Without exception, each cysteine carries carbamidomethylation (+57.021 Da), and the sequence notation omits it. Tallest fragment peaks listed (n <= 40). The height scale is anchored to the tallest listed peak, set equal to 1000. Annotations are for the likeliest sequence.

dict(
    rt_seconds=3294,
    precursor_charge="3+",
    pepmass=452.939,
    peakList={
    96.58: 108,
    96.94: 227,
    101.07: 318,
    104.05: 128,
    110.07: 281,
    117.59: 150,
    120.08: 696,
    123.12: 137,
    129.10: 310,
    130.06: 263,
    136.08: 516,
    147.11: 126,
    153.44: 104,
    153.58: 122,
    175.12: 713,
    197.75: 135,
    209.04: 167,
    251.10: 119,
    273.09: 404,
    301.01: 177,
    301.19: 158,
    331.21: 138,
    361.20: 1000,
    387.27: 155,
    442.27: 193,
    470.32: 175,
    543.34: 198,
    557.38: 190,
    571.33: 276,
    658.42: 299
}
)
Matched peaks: {"175.12": "y1", "387.27": "y3", "557.38": "y5", "658.42": "y6", "361.20": "b3", "571.33": "b5", "543.34": "a5", "101.07": "imm Q", "120.08": "imm F"}
Peptide matches:
#1 RGFPLQTGIVIR, probability 99%
PTMs: none | Formula: C62H105N19O15 | Explained intensity: 48% | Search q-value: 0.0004 | From protein: Phosphoribosylglycinamide formyltransferase (purN, A0A0K2G999) | Species: Nitrospira moscoviensis | Stretches of unproven order: R1-F3, P4-L5, G8-I9, V10-I11

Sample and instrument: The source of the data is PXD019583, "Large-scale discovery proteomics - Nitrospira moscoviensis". The origin of the sample is Nitrospira moscoviensis. Conditions of this sample: run type: fraction series; strain: M-1; genome: NZ_CP011801.1; material: cells; medium: NOB mineral salts medium with nitrite; setting: membrane bioreactor, steady state; extract: soluble protein fraction, high pH reversed-phase fractionated; fraction: high pH fraction 8. The peptides result from digestion with trypsin. The mass spectrometer used for acquisition was Q Exactive.